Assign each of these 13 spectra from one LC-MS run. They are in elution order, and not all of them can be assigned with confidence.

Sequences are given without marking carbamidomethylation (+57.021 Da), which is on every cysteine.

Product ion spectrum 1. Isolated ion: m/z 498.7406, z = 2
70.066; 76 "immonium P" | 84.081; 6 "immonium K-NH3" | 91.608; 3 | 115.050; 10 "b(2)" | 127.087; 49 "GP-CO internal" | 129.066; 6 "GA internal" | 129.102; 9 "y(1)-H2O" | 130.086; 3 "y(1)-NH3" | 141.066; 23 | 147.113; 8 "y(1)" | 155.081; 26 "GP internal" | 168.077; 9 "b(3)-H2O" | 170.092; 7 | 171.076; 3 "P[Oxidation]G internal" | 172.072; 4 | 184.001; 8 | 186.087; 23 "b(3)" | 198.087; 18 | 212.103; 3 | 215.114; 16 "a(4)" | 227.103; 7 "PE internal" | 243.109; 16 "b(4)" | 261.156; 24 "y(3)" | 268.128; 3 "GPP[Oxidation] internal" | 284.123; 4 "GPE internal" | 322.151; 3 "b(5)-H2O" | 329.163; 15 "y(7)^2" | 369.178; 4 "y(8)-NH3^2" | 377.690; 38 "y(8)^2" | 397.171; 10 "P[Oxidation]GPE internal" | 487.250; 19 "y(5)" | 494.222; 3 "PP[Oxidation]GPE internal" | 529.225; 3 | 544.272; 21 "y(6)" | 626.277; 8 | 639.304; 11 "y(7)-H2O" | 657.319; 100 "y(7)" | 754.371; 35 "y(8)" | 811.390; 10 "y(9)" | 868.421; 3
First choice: GGAGPP[Oxidation]GPEGGK
Probability: 90%

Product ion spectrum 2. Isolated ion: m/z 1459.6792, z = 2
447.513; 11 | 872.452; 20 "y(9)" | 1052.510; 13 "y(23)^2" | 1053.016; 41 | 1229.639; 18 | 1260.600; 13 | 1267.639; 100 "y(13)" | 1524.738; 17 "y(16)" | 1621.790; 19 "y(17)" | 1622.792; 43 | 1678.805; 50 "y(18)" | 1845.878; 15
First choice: GPTGSP[Oxidation]GTSGPP[Oxidation]GSAGPP[Oxidation]GSP[Oxidation]GPQGSTGPQGIR
Probability: 30%

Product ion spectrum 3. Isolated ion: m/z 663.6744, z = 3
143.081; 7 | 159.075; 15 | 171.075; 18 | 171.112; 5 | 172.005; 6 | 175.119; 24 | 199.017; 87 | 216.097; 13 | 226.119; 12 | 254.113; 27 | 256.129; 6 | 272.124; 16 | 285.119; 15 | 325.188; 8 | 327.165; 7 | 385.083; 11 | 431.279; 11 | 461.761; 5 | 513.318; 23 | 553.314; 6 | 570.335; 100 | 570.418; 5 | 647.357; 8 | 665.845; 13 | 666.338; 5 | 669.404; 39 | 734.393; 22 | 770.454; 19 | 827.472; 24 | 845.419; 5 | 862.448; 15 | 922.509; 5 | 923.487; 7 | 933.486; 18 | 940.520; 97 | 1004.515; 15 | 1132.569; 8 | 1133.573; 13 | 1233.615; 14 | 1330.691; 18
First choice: not identified

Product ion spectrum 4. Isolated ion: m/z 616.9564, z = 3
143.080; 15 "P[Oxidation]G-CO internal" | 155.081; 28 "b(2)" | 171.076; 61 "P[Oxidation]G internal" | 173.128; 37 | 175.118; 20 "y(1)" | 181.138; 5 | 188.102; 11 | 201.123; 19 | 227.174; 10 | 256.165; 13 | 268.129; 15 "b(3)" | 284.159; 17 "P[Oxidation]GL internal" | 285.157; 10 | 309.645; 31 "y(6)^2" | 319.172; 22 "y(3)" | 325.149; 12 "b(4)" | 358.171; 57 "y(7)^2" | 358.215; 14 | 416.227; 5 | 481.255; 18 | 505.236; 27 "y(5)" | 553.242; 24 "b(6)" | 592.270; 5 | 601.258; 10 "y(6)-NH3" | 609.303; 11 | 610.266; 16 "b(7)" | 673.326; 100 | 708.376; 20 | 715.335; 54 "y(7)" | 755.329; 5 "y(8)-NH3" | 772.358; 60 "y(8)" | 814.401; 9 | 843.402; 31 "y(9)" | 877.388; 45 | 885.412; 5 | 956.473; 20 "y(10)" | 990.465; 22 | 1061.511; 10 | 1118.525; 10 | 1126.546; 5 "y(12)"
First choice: GPP[Oxidation]GPMGP[Oxidation]P[Oxidation]GLAGPP[Oxidation]GESGR
Probability: 65%

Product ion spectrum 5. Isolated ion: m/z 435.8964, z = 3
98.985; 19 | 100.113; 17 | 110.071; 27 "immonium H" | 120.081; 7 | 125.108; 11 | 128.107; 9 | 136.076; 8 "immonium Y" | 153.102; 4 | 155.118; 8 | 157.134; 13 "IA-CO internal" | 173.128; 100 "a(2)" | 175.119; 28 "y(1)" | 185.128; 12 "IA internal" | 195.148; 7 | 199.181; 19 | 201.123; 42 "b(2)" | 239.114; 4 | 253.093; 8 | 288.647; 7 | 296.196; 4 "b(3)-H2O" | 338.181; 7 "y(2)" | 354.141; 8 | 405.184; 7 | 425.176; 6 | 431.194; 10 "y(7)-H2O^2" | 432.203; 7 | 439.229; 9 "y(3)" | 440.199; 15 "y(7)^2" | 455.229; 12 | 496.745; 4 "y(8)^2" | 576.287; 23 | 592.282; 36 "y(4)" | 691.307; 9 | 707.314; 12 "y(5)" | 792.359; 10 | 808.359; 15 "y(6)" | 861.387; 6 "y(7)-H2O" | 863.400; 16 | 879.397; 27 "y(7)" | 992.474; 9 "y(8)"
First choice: LSIIATDH[Oxidation]TYR
Probability: 50%

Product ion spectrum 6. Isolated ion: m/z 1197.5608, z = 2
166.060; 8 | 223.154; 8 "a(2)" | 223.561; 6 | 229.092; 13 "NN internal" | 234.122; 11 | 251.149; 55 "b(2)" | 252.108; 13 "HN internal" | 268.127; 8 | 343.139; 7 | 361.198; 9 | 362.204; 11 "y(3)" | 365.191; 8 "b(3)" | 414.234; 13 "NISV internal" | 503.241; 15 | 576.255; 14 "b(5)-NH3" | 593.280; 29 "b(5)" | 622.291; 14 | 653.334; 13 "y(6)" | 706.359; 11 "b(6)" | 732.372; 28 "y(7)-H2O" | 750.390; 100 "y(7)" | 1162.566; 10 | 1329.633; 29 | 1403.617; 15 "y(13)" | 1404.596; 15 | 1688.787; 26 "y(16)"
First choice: LHNNNISVVGSSDFCPPGHNTK
Probability: 90%

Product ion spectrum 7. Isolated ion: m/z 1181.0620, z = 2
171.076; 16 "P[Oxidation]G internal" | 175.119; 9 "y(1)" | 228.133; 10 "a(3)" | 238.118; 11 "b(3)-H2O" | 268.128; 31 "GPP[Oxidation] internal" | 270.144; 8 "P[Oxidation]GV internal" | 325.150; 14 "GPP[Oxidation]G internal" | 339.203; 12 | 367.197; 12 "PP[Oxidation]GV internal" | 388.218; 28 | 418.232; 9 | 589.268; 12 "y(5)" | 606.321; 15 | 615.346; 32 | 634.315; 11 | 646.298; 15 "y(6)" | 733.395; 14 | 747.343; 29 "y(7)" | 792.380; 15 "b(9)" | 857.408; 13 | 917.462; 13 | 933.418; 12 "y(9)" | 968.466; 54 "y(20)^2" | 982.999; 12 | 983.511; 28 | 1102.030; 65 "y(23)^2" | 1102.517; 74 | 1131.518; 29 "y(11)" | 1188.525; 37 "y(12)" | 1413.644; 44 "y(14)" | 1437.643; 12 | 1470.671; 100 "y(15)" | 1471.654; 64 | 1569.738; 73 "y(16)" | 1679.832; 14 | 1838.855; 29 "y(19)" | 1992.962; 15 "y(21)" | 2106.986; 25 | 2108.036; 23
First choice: TGPP[Oxidation]GPP[Oxidation]GVVGPQGPTGETGPMGER
Probability: 70%

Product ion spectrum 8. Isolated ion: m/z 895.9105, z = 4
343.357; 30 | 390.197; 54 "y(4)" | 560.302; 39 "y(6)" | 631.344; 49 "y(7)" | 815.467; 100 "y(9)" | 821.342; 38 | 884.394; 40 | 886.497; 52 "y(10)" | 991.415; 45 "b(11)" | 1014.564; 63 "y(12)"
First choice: GSEGSPGHPGQP[Oxidation]GPP[Oxidation]GP[Oxidation]P[Oxidation]GAPGPCCGGVGAAAIAGIGGEK
Probability: 10%
Also possible: GSEGSPGHPGQP[Oxidation]GP[Oxidation]P[Oxidation]GPP[Oxidation]GAPGPCCGGVGAAAIAGIGGEK - 10%; GSEGSPGHPGQP[Oxidation]GP[Oxidation]P[Oxidation]GPPGAP[Oxidation]GPCCGGVGAAAIAGIGGEK - 10%; GSEGSPGHPGQP[Oxidation]GPP[Oxidation]GP[Oxidation]PGAP[Oxidation]GPCCGGVGAAAIAGIGGEK - 10%
The site of the modification is ambiguous.

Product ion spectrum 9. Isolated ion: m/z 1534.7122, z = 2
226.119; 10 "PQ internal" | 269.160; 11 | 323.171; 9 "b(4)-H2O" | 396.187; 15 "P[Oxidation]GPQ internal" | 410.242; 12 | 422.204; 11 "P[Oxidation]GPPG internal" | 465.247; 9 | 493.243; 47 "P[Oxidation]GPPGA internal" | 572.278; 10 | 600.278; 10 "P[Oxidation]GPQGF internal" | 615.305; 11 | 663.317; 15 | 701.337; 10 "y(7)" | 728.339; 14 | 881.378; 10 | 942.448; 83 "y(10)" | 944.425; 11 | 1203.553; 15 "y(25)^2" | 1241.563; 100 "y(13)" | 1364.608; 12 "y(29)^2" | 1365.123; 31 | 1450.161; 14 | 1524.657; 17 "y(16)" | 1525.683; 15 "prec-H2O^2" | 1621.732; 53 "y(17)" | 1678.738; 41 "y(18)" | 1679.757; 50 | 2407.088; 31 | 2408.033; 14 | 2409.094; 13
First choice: GLP[Oxidation]GPPGAP[Oxidation]GPQGFQGPPGEP[Oxidation]GEP[Oxidation]GASGPMGPR
Probability: 30%
Also possible: GLP[Oxidation]GPP[Oxidation]GAPGPQGFQGPPGEP[Oxidation]GEP[Oxidation]GASGPMGPR - 5%
The site of the modification is ambiguous.

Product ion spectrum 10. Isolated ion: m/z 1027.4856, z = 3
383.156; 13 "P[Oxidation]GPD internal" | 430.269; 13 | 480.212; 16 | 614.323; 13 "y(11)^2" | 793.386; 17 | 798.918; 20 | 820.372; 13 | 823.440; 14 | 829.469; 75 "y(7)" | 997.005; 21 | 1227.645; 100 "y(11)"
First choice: GFP[Oxidation]GP[Oxidation]P[Oxidation]GPDGLPGSM[Oxidation]GPP[Oxidation]GTPSVDHGFLVTR
Probability: 5%
Also possible: GFP[Oxidation]GPP[Oxidation]GP[Oxidation]DGLPGSM[Oxidation]GPP[Oxidation]GTPSVDHGFLVTR - 5%; GFP[Oxidation]GP[Oxidation]P[Oxidation]GPDGLP[Oxidation]GSM[Oxidation]GPPGTPSVDHGFLVTR - 5%; GFP[Oxidation]GPP[Oxidation]GP[Oxidation]DGLP[Oxidation]GSM[Oxidation]GPPGTPSVDHGFLVTR - 5%
The site of the modification is ambiguous.

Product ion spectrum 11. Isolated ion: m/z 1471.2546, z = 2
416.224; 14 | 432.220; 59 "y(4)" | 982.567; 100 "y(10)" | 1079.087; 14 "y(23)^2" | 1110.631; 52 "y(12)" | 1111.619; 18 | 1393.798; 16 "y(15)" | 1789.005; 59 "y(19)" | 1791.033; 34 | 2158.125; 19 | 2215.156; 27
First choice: GPSGEAGTAGPP[Oxidation]GTP[Oxidation]GPQGLLGAPGILGLP[Oxidation]GSR
Probability: 25%
Also possible: GPSGEAGTAGPP[Oxidation]GTP[Oxidation]GPQGLLGAP[Oxidation]GILGLPGSR - 10%
The site of the modification is ambiguous.

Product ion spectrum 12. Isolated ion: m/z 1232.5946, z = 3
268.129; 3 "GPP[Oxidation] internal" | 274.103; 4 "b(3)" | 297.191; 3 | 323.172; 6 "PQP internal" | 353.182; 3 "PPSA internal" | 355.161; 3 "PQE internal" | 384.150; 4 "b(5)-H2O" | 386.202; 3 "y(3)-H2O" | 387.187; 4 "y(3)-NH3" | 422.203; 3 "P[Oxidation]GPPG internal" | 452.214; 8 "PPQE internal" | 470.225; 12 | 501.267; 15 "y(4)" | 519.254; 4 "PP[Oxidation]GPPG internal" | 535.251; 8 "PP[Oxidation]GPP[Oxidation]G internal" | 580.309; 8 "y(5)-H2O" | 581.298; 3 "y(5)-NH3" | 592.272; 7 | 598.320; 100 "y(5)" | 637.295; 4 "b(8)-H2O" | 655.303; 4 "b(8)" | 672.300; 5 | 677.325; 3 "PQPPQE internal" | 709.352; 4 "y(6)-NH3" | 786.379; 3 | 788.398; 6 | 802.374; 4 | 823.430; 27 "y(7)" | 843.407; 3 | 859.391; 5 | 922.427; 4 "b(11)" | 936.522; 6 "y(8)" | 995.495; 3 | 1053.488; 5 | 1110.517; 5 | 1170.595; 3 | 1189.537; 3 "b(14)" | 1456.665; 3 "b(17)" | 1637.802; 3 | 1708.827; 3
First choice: TGDAGPVGPP[Oxidation]GPP[Oxidation]GPP[Oxidation]GPPGPPSAGFDFSFLPQPPQEK
Probability: 30%

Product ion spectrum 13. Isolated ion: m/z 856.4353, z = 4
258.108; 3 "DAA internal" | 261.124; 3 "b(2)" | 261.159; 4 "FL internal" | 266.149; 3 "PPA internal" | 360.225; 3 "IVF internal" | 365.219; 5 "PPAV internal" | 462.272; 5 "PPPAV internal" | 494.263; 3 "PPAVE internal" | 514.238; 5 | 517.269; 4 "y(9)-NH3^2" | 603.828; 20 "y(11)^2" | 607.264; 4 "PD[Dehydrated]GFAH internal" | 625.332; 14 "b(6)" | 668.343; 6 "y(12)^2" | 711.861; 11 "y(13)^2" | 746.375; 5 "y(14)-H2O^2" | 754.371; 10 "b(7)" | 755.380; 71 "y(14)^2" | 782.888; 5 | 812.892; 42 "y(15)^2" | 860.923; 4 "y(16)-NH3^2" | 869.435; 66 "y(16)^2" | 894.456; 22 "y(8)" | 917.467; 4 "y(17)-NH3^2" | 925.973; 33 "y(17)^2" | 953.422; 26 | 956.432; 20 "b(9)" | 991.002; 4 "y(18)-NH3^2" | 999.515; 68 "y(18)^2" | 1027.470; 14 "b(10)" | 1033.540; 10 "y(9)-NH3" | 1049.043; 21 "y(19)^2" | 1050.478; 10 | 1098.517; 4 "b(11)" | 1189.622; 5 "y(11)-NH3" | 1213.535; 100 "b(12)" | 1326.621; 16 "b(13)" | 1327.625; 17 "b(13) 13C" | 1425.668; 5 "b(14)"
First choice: YPPPAVESDAADIVFLIDSSEGVRPD[Dehydrated]GFAHIR
Probability: 60%
Also possible: PYPPAVESDAADIVFLIDSSEGVRPD[Dehydrated]GFAHIR - 20%
The order of two neighbouring residues is in doubt.

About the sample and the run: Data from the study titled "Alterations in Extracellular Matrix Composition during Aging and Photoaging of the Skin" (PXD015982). Taxonomy: Homo sapiens. Sample conditions: material: skin, forearm (sun-exposed). Protease for the digest: trypsin. Acquired on LTQ Orbitrap Velos.